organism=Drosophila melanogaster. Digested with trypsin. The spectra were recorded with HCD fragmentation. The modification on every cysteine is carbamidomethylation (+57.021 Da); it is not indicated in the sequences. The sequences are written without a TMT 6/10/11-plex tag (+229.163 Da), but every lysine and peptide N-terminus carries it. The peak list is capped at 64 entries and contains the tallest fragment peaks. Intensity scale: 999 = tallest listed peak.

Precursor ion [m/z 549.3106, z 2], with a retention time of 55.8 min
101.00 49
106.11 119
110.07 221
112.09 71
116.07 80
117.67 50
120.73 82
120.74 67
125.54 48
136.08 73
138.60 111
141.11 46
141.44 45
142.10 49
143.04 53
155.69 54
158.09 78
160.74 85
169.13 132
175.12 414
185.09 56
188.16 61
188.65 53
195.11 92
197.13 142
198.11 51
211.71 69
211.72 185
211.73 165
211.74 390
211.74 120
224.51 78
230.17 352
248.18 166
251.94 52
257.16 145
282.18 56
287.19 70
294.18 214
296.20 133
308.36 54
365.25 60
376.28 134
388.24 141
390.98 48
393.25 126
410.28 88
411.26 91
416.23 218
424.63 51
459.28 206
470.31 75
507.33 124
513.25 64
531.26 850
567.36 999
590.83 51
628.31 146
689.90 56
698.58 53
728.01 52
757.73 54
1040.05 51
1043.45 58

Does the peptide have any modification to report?
None.

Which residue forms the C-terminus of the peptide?
Arginine, R.

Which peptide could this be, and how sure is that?
GEDPPVVR
Assignment confidence: 0.98
Also possible: none close

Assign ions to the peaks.
- 175.12: y1
- 470.31: y4
- 567.36: y5
- 287.19: b1
- 416.23: b2
- 531.26: b3
- 628.31: b4
- 158.09: y1-NH3
- 257.16: y2-NH3
- 513.25: b3-H2O
- 388.24: a2
- 294.18: int. PPV
- 296.20: int. PVV
- 393.25: int. PPVV
- 112.09: imm(R-NH3)
- 230.17: whole tag